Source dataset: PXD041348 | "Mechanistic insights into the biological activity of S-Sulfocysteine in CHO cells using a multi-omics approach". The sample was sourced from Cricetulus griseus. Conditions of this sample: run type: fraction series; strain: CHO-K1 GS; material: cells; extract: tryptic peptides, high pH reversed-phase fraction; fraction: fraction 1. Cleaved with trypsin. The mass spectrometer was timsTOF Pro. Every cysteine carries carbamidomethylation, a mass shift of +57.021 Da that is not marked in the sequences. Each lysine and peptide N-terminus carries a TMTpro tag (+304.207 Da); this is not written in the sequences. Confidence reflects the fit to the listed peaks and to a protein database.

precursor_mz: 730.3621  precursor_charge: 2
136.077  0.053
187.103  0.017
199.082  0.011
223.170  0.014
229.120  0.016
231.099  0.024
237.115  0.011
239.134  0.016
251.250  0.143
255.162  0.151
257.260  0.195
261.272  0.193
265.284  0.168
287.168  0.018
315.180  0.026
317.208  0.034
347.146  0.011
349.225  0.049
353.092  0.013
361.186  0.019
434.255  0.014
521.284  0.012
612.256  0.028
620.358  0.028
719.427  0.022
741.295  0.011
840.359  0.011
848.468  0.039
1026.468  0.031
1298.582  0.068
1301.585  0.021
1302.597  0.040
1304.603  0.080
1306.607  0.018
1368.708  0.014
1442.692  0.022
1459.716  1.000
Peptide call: ESVVEYCNR
P(correct): 90%
Modified residues: only the fixed ones; Elemental formula: C55[13C]7H99N15[15N]2O21S; Calculated monoisotopic mass: 1458.7098 Da; Mass error: -0.1 ppm; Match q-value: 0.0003; Observed mass: 1458.710 Da
Fragment assignments: 136.08 -> imm(Y), 434.26 -> b1, 521.28 -> b2, 612.26 -> y4, 620.36 -> b3, 719.43 -> b4, 741.30 -> y5, 840.36 -> y6, 848.47 -> b5, 1026.47 -> y8, 1459.72 -> p